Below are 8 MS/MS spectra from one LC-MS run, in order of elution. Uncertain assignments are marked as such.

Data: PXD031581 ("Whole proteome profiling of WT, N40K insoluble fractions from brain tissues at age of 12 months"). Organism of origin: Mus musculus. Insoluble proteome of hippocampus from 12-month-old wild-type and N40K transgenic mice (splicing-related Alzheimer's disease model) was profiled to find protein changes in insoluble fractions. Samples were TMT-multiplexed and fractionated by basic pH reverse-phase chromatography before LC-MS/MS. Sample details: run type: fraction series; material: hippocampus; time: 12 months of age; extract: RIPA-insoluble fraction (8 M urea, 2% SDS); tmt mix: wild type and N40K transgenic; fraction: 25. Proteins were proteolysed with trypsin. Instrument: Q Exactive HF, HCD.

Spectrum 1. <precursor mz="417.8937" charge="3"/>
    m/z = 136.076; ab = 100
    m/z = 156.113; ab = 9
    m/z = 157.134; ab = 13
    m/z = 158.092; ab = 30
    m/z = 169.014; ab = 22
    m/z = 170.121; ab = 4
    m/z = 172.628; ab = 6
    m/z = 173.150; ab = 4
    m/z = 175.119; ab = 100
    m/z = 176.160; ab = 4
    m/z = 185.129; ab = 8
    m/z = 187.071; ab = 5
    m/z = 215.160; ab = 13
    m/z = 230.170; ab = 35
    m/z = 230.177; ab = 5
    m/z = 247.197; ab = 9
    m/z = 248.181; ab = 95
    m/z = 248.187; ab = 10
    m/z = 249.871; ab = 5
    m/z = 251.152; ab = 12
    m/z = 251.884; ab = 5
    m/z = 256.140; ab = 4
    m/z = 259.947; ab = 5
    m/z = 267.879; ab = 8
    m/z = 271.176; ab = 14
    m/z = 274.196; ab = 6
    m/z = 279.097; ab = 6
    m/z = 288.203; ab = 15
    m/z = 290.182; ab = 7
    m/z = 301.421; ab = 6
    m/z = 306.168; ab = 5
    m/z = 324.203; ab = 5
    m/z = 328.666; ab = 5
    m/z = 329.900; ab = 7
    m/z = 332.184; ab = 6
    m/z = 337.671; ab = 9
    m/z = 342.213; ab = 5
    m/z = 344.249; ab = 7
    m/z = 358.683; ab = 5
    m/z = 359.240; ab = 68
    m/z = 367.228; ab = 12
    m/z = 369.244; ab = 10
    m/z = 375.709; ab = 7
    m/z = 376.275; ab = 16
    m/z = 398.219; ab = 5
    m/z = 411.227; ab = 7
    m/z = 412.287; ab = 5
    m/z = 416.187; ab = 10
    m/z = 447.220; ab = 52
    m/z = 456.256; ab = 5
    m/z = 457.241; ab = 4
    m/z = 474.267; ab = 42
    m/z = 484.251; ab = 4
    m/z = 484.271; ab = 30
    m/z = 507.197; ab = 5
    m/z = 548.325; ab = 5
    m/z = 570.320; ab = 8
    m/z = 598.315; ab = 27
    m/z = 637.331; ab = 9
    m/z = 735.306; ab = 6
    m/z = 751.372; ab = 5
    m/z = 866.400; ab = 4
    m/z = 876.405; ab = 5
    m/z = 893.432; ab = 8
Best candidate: (+229.16)-RDNYDALR - 99%
Theoretical neutral mass: 1250.6570 Da | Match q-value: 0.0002
Explained peaks: 175.119 y1, 136.076 Imm-Y, 359.240 y3, 447.220 b5^2, 474.267 y4, 230.170 whole tag, 158.092 y1-17, 484.271 b2-17, 598.315 b3-17, 288.203 y2, 271.176 y2-17, 157.134 int(AL-28), 251.152 b2^2, 637.331 y5, 893.432 b5, 185.129 int(AL), 279.097 int(YD), 187.071 int(DA), 456.256 y4-18, 342.213 y3-17, 751.372 y6, 876.405 b5-17, 866.400 y7, 457.241 y4-17

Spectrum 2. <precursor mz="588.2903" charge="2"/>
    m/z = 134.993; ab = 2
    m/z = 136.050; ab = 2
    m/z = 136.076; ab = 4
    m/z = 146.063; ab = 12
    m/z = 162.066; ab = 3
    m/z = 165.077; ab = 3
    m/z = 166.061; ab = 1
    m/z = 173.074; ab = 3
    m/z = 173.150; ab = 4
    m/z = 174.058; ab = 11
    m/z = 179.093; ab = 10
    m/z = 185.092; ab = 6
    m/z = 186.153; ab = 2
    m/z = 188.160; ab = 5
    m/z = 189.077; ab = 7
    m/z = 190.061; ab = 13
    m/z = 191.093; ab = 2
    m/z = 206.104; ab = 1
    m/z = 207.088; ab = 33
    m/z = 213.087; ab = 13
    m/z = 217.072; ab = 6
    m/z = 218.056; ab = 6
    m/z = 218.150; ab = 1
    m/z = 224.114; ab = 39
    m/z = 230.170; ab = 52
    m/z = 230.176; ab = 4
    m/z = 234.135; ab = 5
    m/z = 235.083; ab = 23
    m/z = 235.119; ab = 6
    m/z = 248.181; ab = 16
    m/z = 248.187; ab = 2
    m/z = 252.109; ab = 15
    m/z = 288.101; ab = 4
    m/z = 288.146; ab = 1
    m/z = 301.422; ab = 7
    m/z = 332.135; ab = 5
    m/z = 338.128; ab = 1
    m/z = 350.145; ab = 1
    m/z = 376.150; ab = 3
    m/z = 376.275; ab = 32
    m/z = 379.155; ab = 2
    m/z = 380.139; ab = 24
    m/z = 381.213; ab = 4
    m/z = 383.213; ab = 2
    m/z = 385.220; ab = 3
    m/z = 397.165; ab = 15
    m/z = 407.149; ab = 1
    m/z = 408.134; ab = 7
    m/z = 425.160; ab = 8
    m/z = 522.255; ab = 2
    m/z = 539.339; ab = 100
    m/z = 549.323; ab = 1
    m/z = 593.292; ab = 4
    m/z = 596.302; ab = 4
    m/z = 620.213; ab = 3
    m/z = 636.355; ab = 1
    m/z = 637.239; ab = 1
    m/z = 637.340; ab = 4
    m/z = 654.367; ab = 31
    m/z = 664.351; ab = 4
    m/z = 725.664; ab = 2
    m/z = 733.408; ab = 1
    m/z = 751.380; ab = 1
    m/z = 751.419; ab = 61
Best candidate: (+42.01)-MNHPDYK(+229.16) - 99%
Theoretical neutral mass: 1174.5644 Da | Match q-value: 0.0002
Explained peaks: 539.339 y2, 751.419 y4, 230.170 whole tag, 224.114 int(NH-28), 376.275 y1, 654.367 y3, 397.165 a3, 252.109 int(NH), 213.087 int(PD), 146.063 a1, 174.058 b1, 425.160 b3, 408.134 b3-17, 235.119 int(HP), 185.092 int(PD-28), 637.340 y3-17, 136.076 Imm-Y, 288.101 b2, 620.213 b5-17, 376.150 int(PDY), 407.149 b3-18, 733.408 y4-18, 636.355 y3-18, 350.145 int(HPD), 637.239 b5

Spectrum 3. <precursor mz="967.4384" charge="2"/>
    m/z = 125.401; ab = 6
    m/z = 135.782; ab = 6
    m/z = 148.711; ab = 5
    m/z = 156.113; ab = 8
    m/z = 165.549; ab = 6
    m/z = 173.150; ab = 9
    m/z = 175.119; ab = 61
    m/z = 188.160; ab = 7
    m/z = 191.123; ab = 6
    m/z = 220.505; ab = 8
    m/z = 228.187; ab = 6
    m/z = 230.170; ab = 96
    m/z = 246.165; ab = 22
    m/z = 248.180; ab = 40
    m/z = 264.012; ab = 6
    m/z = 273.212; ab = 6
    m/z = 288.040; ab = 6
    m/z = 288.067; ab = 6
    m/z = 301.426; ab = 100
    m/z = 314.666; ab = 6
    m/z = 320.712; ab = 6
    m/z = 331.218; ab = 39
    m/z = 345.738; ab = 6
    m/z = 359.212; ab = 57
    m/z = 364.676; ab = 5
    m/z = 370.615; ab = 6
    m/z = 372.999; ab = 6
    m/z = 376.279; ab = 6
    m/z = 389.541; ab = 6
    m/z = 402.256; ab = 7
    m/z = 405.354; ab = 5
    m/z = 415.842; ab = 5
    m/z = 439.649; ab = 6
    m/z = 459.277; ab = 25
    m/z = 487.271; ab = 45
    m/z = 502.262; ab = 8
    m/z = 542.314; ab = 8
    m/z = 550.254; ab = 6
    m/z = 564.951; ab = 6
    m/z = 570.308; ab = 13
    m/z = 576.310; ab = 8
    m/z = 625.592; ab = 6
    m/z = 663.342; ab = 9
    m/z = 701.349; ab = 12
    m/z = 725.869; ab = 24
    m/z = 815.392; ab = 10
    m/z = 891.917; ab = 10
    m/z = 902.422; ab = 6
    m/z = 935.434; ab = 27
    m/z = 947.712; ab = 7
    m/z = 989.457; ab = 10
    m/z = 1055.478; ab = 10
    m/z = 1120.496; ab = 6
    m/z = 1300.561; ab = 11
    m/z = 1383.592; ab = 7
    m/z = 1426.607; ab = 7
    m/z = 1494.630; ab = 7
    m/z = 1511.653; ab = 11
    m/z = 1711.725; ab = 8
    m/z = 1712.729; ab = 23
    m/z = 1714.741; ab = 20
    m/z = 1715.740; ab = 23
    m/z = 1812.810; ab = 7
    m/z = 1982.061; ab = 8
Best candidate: (+229.16)-EQM(+15.99)MNSSMSSGSGSLR - 80% or (+229.16)-EQMM(+15.99)NSSMSSGSGSLR - 10%
The peaks do not settle the modification site.
Explained peaks, assuming the first: 230.170 whole tag, 175.119 y1, 359.212 b1, 487.271 b2, 331.218 a1, 935.434 precursor-64^2, 459.277 a2, 570.308 b3-64, 701.349 b4-64, 1300.561 y13, 1511.653 y15-64, 1055.478 y11, 989.457 b7-64, 815.392 b5-64, 663.342 y7, 502.262 y5-17, 576.310 y6, 1383.592 y14-64, 902.422 b6-64, 1120.496 b8-64

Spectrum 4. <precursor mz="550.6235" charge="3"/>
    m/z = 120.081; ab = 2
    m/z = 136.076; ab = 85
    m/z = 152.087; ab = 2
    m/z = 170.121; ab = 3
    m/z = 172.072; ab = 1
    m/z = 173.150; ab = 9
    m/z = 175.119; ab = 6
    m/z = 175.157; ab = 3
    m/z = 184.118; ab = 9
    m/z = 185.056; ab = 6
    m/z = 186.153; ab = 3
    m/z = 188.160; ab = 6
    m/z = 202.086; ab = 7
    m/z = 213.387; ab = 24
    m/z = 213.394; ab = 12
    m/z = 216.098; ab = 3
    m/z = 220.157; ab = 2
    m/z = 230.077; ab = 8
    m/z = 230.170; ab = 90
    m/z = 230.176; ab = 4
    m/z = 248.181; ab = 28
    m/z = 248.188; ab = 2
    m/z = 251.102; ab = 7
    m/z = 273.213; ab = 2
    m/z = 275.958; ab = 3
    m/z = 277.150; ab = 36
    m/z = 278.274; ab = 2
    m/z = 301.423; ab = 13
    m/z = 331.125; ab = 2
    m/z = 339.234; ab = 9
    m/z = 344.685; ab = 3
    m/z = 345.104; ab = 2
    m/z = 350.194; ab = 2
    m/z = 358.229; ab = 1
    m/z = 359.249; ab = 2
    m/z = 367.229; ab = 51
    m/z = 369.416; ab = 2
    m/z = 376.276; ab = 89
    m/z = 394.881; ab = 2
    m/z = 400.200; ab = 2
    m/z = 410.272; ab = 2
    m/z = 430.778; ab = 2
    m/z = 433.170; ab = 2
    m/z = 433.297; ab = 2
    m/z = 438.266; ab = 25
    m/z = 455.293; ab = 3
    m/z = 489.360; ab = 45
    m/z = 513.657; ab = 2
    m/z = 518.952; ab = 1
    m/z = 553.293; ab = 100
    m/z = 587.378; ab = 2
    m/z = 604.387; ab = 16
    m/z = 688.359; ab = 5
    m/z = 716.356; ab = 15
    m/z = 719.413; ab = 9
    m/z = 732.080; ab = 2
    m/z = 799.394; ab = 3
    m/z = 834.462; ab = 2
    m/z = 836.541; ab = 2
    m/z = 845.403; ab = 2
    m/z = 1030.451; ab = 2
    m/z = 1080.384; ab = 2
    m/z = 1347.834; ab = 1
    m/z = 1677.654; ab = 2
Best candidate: (+229.16)-HADYTNDDLK(+229.16) - 99%
Theoretical neutral mass: 1648.8462 Da | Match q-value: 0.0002
Explained peaks: 553.293 b3, 230.170 whole tag, 376.276 y1, 136.076 Imm-Y, 367.229 b1, 489.360 y2, 277.150 b3^2, 438.266 b2, 604.387 y3, 716.356 b4, 184.118 b1^2, 339.234 a1, 719.413 y4, 230.077 int(ND), 688.359 a4, 799.394 b5-18, 216.098 int(TN), 400.200 b5-18^2, 359.249 y1-17, 410.272 a2, 345.104 int(NDD), 331.125 int(TND)

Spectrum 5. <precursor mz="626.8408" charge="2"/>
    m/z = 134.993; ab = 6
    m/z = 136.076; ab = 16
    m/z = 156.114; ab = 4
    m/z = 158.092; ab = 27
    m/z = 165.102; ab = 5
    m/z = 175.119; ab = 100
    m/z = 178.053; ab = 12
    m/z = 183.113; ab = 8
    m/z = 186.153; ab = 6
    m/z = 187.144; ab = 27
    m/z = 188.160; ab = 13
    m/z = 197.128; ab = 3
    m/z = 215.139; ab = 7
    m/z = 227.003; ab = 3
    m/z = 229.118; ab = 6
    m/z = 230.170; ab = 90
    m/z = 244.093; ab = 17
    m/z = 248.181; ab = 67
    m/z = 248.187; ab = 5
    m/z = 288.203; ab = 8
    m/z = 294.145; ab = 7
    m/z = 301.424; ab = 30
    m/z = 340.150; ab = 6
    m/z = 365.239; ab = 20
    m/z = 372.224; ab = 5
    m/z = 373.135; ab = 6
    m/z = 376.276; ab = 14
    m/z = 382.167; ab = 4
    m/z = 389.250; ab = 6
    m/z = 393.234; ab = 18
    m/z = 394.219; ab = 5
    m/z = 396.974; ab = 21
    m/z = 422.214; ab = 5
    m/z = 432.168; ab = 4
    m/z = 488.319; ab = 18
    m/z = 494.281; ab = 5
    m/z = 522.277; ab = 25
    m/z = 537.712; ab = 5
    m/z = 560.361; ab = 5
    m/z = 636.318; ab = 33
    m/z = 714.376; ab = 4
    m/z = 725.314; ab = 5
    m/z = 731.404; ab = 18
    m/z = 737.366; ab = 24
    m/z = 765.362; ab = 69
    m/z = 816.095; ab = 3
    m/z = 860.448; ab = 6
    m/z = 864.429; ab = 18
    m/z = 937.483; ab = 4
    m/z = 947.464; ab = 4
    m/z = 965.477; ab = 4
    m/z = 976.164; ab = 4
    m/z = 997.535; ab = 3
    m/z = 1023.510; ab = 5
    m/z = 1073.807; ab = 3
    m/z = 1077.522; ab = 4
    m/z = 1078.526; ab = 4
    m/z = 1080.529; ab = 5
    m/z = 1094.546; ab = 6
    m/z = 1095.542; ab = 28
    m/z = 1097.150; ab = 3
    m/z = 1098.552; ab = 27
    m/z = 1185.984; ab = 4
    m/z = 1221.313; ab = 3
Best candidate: (+229.16)-YENEVTLR - 99%
Theoretical neutral mass: 1251.6662 Da | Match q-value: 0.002
Explained peaks: 175.119 y1, 230.170 whole tag, 765.362 b4, 636.318 b3, 158.092 y1-17, 187.144 int(TL-28), 522.277 b2, 737.366 a4, 365.239 a1, 731.404 y6, 488.319 y4, 864.429 b5, 393.234 b1, 244.093 int(EN), 136.076 Imm-Y, 288.203 y2, 215.139 int(TL), 860.448 y7, 373.135 int(ENE), 389.250 y3, 229.118 int(EV), 372.224 y3-17, 422.214 y7-17^2, 494.281 a2, 965.477 b6, 714.376 y6-17, 947.464 b6-18, 937.483 a6, 197.128 int(TL-18)

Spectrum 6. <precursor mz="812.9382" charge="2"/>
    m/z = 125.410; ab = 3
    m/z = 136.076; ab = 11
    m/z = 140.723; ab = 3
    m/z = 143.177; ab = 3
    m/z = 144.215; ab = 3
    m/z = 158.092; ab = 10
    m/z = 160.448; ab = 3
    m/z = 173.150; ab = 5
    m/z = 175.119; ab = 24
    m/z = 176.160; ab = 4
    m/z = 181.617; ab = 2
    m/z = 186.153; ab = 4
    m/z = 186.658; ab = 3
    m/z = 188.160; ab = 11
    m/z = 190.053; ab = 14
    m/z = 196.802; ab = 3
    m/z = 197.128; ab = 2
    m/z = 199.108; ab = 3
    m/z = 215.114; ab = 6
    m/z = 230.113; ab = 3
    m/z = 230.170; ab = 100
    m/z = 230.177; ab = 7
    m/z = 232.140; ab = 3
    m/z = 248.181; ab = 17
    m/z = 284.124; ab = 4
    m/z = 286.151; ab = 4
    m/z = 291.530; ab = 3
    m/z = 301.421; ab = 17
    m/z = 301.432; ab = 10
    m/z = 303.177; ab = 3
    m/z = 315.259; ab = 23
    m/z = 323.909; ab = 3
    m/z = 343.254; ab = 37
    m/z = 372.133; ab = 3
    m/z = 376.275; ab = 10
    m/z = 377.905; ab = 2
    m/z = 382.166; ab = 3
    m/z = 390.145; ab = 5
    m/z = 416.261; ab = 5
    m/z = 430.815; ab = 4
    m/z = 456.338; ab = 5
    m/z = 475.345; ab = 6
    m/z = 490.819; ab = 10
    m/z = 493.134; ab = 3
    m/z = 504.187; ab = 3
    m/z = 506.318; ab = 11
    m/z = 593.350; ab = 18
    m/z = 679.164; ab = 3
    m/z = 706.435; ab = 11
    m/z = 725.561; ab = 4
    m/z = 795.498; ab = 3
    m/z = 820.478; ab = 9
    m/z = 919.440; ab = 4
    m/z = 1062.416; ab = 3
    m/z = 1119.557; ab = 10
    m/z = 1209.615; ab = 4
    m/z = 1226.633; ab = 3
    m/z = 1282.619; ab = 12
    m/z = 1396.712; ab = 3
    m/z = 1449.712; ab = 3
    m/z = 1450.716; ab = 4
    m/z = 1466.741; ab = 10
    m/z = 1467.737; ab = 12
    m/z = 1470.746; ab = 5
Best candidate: (+229.16)-LYSLNC(+57.02)TQLAGR - 99%
Theoretical neutral mass: 1623.8606 Da | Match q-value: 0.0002
Explained peaks: 230.170 whole tag, 343.254 b1, 175.119 y1, 315.259 a1, 593.350 b3, 1282.619 y11, 506.318 b2, 136.076 Imm-Y, 706.435 b4, 1119.557 y10, 158.092 y1-17, 820.478 b5, 215.114 y2-17, 416.261 y4, 390.145 int(C(+57.02)TQ), 919.440 y8, 1209.615 b8, 286.151 y3-17, 232.140 y2, 303.177 y3, 504.187 int(NC(+57.02)TQ), 372.133 int(C(+57.02)TQ-18)

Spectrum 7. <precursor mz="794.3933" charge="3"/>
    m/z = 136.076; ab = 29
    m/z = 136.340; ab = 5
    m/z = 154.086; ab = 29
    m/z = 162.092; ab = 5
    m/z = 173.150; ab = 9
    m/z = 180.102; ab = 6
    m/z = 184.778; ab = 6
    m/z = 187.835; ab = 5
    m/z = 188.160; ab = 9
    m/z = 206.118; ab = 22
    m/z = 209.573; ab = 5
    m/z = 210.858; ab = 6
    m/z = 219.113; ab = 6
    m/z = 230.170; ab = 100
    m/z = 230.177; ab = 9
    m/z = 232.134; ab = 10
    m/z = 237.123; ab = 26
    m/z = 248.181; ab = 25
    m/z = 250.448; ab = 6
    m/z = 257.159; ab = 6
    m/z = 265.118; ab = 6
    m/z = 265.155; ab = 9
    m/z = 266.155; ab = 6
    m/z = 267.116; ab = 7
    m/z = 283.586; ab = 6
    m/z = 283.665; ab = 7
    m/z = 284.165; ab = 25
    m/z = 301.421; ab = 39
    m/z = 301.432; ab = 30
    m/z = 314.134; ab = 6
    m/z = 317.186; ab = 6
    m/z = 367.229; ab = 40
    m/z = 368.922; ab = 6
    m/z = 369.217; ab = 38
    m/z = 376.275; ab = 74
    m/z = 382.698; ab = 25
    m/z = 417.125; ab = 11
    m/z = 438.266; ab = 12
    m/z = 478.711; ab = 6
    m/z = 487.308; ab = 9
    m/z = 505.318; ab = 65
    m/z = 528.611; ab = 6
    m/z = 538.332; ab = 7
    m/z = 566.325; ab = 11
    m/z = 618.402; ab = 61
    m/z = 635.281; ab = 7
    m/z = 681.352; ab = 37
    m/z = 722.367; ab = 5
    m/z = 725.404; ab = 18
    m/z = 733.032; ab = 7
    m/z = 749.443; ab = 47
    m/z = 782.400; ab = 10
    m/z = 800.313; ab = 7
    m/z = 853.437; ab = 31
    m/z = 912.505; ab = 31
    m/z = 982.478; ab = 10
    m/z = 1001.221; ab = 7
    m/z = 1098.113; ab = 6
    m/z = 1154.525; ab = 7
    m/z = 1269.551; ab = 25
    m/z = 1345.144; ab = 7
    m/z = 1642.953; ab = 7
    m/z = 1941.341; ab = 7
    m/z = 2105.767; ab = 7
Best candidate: (+229.16)-HAQDTAEGDDVTYMLEK(+229.16) - 99%
Theoretical neutral mass: 2380.1622 Da | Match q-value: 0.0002
Explained peaks: 230.170 whole tag, 376.275 y1, 505.318 y2, 618.402 y3, 749.443 y4, 367.229 b1, 681.352 b4, 912.505 y5, 853.437 b6, 136.076 Imm-Y, 237.123 int(TY-28), 382.698 b5-18^2, 1269.551 b10, 438.266 b2, 417.125 int(EGDD), 566.325 b3, 782.400 b5, 982.478 b7, 487.308 y2-18, 1154.525 b9, 635.281 b10^2, 538.332 a3, 283.665 b3^2, 265.118 int(TY)

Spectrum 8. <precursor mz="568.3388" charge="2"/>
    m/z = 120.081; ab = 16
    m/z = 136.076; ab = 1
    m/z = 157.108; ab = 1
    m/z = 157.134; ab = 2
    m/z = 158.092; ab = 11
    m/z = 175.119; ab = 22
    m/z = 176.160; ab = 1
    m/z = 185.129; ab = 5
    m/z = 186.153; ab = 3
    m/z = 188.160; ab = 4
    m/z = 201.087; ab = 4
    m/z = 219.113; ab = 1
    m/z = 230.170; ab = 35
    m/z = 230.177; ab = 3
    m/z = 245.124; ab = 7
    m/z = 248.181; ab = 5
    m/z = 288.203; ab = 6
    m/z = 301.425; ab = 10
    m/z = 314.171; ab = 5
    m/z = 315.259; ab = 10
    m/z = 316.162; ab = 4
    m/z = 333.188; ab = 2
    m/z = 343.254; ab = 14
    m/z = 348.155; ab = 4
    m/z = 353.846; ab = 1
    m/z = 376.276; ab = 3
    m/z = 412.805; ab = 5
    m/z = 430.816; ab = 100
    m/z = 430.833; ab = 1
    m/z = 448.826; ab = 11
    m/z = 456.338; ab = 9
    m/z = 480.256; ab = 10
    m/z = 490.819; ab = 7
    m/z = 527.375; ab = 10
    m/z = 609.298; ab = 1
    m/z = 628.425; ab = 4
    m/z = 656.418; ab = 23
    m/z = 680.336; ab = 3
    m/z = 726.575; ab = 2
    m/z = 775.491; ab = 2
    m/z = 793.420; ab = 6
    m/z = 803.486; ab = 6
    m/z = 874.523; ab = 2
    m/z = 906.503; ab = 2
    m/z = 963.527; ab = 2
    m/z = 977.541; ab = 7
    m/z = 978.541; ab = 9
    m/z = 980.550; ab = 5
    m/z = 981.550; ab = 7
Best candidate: (+229.16)-LLAEFASR - 99%
Theoretical neutral mass: 1134.6600 Da | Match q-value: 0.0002
Explained peaks: 230.170 whole tag, 656.418 b4, 175.119 y1, 120.081 Imm-F, 343.254 b1, 158.092 y1-17, 527.375 b3, 315.259 a1, 480.256 y4, 456.338 b2, 245.124 y2-17, 803.486 b5, 793.420 y7, 314.171 int(LAE), 628.425 a4, 316.162 y3-17, 348.155 int(AEF), 680.336 y6, 775.491 a5, 874.523 b6, 333.188 y3, 609.298 y5, 157.108 y1-18